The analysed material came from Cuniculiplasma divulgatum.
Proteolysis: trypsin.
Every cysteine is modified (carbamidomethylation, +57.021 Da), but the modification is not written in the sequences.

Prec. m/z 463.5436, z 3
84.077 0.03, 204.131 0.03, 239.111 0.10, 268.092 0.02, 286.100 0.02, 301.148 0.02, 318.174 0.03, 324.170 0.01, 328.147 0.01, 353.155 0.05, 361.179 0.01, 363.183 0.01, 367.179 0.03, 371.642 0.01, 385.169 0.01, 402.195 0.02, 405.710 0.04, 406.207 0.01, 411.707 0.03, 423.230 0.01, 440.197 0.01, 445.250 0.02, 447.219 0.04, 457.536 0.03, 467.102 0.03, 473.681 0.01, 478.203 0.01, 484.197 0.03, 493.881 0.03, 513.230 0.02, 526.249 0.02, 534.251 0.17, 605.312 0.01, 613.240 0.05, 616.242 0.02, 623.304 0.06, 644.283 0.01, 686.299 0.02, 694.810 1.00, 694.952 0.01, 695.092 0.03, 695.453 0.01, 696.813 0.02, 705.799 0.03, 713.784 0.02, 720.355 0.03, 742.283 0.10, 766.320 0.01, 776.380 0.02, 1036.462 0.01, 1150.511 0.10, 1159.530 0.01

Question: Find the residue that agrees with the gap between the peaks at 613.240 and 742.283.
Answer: The gap amounts to 129.043; the matching residue is glutamate (E) at residue mass 129.043.

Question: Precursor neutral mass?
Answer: The neutral mass is 1387.609 Da, from (m/z − 1.00728) × 3.

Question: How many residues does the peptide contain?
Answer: Length: 12 residues.

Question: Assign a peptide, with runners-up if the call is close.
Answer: THNMEELSENGK [0.99]

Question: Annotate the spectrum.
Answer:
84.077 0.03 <?>, 204.131 0.03 <y2>, 239.111 0.10 <b2>, 268.092 0.02 <?>, 286.100 0.02 <?>, 301.148 0.02 <y3-NH3>, 318.174 0.03 <y3>, 324.170 0.01 <y6^2>, 328.147 0.01 <?>, 353.155 0.05 <b3>, 361.179 0.01 <?>, 363.183 0.01 <?>, 367.179 0.03 <?>, 371.642 0.01 <b6^2>, 385.169 0.01 <?>, 402.195 0.02 <?>, 405.710 0.04 <?>, 406.207 0.01 <?>, 411.707 0.03 <?>, 423.230 0.01 <?>, 440.197 0.01 <?>, 445.250 0.02 <?>, 447.219 0.04 <y4>, 457.536 0.03 <prec-H2O^3>, 467.102 0.03 <?>, 473.681 0.01 <?>, 478.203 0.01 <?>, 484.197 0.03 <b4>, 493.881 0.03 <?>, 513.230 0.02 <?>, 526.249 0.02 <?>, 534.251 0.17 <y5>, 605.312 0.01 <?>, 613.240 0.05 <b5>, 616.242 0.02 <?>, 623.304 0.06 <?>, 644.283 0.01 <y11^2>, 686.299 0.02 <?>, 694.810 1.00 <prec^2>, 694.952 0.01 <?>, 695.092 0.03 <?>, 695.453 0.01 <?>, 696.813 0.02 <?>, 705.799 0.03 <?>, 713.784 0.02 <?>, 720.355 0.03 <?>, 742.283 0.10 <b6>, 766.320 0.01 <?>, 776.380 0.02 <y7>, 1036.462 0.01 <y9>, 1150.511 0.10 <y10>, 1159.530 0.01 <?>

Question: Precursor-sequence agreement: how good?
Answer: The calculated value is m/z 463.5419, and the resulting error is +3.7 ppm.